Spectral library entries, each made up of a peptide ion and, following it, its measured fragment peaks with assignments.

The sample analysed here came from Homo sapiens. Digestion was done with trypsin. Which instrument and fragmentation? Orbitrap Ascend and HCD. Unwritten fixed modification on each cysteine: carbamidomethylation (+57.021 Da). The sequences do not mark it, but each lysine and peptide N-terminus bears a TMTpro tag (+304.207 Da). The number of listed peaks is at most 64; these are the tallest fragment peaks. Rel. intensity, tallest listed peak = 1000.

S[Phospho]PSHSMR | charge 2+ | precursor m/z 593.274
175.12 = 68 = y1;
230.17 = 11;
306.16 = 17 = y2;
374.24 = 181;
391.71 = 13 = b5-H3PO4 2+;
392.25 = 20;
393.19 = 27 = y3;
472.21 = 10 = b1;
514.27 = 14;
523.28 = 13;
526.27 = 13;
529.28 = 16;
530.25 = 32 = y4;
530.29 = 18;
535.28 = 79;
535.77 = 32;
544.28 = 1000 = parent-H3PO4 2+;
553.29 = 460;
584.27 = 54 = parent-H2O 2+;
638.29 = 11 = b3-H2O;
696.32 = 22 = y6-H2O;
697.31 = 11 = y6-NH3;
714.33 = 273 = y6;
783.36 = 11;
837.37 = 14;
840.38 = 18;
858.40 = 12;
909.40 = 19;
913.45 = 11 = b6-H3PO4;
914.43 = 10;
915.42 = 19;
925.43 = 33;
926.43 = 87;
927.43 = 97;
930.43 = 51;
931.44 = 60;
932.44 = 82;
944.44 = 23;
949.45 = 11;
950.45 = 18;
1025.40 = 13;
1030.42 = 13
Confidence in the match: almost certain, 99%